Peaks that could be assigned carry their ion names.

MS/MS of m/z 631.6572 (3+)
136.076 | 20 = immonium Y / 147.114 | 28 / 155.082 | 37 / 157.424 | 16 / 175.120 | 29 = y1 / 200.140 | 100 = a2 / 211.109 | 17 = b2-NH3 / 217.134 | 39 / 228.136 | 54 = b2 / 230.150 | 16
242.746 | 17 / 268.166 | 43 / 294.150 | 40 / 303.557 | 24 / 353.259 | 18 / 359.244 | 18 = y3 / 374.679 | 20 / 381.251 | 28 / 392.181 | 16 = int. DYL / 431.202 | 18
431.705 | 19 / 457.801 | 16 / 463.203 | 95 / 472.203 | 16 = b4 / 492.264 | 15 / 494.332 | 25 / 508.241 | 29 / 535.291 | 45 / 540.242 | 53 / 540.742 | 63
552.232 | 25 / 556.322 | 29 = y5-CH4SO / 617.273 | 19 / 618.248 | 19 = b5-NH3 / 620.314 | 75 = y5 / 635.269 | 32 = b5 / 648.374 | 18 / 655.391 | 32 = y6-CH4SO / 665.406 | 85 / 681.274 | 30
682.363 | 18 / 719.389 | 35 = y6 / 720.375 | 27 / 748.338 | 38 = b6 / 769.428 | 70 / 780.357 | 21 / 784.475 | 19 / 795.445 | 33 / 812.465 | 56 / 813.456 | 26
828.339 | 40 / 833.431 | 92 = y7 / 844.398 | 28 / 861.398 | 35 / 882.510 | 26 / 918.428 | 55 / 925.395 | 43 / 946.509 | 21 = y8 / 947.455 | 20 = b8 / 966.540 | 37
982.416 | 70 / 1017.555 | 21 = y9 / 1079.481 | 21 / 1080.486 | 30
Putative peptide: NLEDYLQALNVNM(+15.99)ALR
Estimated confidence: firm, 99%
Elemental formula: C81H133N23O27S
Share of listed intensity explained: 31%
Cleavages seen: 11 of 15
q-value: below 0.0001

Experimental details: Sampled organism(s): Bos taurus. Experimental condition: strain: German Holstein; material: kidney cortex and medulla; medium: total mixed ration, 15% crude protein. Protein cleavage by trypsin. Tandem mass spectra were obtained on Q Exactive HF.